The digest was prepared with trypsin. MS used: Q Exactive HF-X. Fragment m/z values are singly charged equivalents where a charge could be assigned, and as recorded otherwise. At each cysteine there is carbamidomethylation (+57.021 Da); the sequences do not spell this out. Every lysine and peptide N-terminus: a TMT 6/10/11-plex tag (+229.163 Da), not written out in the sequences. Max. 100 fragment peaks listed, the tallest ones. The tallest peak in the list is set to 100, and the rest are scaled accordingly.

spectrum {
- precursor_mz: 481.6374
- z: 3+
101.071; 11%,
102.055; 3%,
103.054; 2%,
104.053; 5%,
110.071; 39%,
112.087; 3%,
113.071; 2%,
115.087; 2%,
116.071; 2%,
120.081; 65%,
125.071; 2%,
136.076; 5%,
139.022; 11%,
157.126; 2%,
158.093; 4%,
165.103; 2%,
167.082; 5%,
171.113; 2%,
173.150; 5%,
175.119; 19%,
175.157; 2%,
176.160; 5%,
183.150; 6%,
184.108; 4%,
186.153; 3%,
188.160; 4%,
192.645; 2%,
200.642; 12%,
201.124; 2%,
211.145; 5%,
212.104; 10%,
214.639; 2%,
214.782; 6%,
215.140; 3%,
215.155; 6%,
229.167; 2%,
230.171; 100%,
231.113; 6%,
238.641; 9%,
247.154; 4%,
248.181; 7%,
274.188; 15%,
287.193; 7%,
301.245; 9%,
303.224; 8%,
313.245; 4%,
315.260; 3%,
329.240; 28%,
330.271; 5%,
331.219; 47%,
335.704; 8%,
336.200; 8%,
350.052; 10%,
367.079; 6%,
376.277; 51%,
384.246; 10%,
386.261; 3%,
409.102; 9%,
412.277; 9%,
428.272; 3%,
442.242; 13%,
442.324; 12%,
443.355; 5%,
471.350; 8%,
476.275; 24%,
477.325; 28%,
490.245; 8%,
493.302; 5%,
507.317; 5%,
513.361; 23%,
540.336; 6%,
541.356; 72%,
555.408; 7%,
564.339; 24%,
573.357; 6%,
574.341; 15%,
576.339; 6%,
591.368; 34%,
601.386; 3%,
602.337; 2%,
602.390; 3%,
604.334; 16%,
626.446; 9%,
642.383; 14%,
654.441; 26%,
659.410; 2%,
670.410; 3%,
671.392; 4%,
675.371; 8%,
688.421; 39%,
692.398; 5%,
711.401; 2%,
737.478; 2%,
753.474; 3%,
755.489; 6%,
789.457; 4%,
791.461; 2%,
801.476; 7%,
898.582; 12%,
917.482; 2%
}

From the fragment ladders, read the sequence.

The uncharged mass of the precursor at m/z 481.6374 (3+) is 1441.890 Da.

y ions read from the C-terminal end; the starting point is water plus a proton (19.018):
y1 376.277: +357.259 = K(+229.16)
y2 477.325: +101.048 = T
y3 591.368: +114.043 = N
y4 688.421: +97.053 = P
End of the y ladder to MH+: 754.48 = unidentified residues

From a start of one proton (1.007), the b ions read from the N-terminal end:
b1 331.219: +330.212 = T with the terminal +229.16
b2 428.272: +97.053 = P
b3 541.356: +113.084 = L/I
b4 654.441: +113.085 = L/I
b5 755.489: +101.048 = T

Spectrum assigned to TPIITPNTK (calc. 1441.891 Da). The masses do not tell L from I, so that choice is not read from the ladders.

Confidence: near certain, 99%
Peaks accounted for: 230.171 is intact tag | 303.224 is a1 | 331.219 is b1 | 336.200 is y4-NH3²⁺ | 376.277 is y1 | 428.272 is b2 | 477.325 is y2 | 513.361 is a3 | 541.356 is b3 | 573.357 is y3-H2O | 574.341 is y3-NH3 | 591.368 is y3 | 626.446 is a4 | 654.441 is b4 | 670.410 is y4-H2O | 671.392 is y4-NH3 | 688.421 is y4 | 737.478 is b5-H2O | 755.489 is b5